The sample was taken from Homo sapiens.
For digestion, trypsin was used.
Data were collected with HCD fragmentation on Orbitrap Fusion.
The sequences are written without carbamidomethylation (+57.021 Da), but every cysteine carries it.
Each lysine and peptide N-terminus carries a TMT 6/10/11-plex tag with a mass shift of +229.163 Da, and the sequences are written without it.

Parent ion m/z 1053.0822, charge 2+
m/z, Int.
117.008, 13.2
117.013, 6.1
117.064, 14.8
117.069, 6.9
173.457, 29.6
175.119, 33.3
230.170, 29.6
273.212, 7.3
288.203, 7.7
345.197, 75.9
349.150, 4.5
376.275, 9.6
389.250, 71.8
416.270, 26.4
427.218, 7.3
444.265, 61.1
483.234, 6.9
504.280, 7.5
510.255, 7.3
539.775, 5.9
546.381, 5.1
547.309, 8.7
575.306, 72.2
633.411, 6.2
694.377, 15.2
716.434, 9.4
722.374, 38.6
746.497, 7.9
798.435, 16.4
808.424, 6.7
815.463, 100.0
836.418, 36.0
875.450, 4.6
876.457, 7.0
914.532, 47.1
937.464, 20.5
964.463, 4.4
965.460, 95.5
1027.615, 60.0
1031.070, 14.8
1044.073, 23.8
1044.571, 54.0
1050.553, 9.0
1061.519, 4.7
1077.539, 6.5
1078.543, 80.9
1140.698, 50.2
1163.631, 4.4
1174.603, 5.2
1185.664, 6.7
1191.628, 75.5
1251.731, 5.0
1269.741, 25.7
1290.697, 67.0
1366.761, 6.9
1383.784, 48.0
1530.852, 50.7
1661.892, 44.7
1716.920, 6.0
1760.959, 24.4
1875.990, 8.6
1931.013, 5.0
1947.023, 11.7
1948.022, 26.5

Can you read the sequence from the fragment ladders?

The neutral mass calculated from the precursor m/z 1053.0822 and charge 2+ is 2104.150 Da.

y series read C-terminus first; origin at water plus a proton (19.018):
y1 175.119: +156.101 = R
y2 288.203: +113.084 = L/I
y3 389.250: +101.047 = T
y4 504.280: +115.030 = D
y 815.463: +311.183 = a stretch of undetermined residues
y 914.532: +99.069 = V
y 1027.615: +113.083 = L/I
y 1140.698: +113.083 = L/I
y 1269.741: +129.043 = E
y 1383.784: +114.043 = N
y 1530.852: +147.068 = F
y 1661.892: +131.040 = M
y 1760.959: +99.067 = V
Step from the last y ion to MH+: 344.20 = D with the terminal +229.16

The b ions, taken from the N-terminus, build up from a proton (1.007):
b1 345.197: +344.190 = D with the terminal +229.16
b2 444.265: +99.068 = V
b3 575.306: +131.041 = M
b4 722.374: +147.068 = F
b5 836.418: +114.044 = N
b6 965.460: +129.042 = E
b7 1078.543: +113.083 = L/I
b8 1191.628: +113.085 = L/I
b9 1290.697: +99.069 = V
b 1716.920: +426.223 = a stretch of undetermined residues
Step from the last b ion to MH+ less water: 370.23 = a stretch of undetermined residues

Result: DVMFNELLV<gap 311.183>DTLR, incomplete where a mass is shown. I and L are not distinguished.

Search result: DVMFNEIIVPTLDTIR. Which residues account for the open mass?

311.183: PTL, 311.185 by calculation
Whole peptide: calculated 2104.144 Da, measured 2104.150.

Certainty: secure
Fragment matches:
175.119  y1
288.203  y2
389.250  y3
504.280  y4
815.463  y7
914.532  y8
1027.615  y9
1140.698  y10
1269.741  y11
1383.784  y12
1530.852  y13
1661.892  y14
1760.959  y15
345.197  b1
444.265  b2
575.306  b3
722.374  b4
836.418  b5
965.460  b6
1078.543  b7
1191.628  b8
1290.697  b9
1716.920  b13
798.435  y7-NH3
1251.731  y11-H2O
1366.761  y12-NH3
1061.519  b7-NH3
1174.603  b8-NH3
416.270  a2
547.309  a3
694.377  a4
808.424  a5
937.464  a6
1050.553  a7
1163.631  a8
1044.073  precursor-H2O^2+
1044.571  precursor-NH3^2+
427.218  PTLD internal
230.170  whole tag